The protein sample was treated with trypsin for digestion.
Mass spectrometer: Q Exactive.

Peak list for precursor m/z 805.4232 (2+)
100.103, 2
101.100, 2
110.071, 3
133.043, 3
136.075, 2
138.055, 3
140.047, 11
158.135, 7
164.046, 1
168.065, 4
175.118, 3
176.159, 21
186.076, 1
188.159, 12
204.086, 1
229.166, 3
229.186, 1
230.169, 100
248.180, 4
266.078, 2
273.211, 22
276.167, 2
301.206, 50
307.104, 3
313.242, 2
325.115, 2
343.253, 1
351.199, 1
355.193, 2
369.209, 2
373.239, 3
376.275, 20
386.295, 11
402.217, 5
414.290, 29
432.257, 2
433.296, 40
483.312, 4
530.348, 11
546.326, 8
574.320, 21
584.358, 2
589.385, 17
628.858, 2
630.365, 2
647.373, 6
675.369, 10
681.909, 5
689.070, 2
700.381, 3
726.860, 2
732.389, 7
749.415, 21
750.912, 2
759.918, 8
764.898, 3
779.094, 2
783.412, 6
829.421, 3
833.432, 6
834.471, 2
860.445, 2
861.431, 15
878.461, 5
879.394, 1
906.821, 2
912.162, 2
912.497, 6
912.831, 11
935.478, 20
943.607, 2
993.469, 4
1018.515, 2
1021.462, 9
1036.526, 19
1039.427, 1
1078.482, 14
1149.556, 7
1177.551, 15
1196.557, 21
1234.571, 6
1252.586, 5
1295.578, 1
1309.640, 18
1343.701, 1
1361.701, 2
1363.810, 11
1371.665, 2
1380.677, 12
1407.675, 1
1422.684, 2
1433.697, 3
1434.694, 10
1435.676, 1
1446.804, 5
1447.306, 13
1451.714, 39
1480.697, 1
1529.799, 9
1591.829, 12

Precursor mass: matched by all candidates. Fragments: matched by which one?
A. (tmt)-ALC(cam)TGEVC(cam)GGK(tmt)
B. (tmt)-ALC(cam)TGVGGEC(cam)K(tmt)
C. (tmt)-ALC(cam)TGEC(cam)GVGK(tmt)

(tmt)-ALC(cam)TGEC(cam)GVGK(tmt) (C).

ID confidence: 99%
Explained peaks:
immonium C(cam): 133.04
whole tag: 230.17
a1: 273.21
b1: 301.21
y1: 376.28
a2: 386.30
b2: 414.29
y2: 433.30
a3: 546.33
b3: 574.32
y4: 589.39
a4: 647.37
b4: 675.37
b5: 732.39
y5: 749.42
a6: 833.43
y6-H2O: 860.45
b6: 861.43
y6: 878.46
y7: 935.48
a7: 993.47
y8-H2O: 1018.52
b7: 1021.46
y8: 1036.53
b8: 1078.48
a9: 1149.56
b9: 1177.55
y9: 1196.56
b10: 1234.57
y10: 1309.64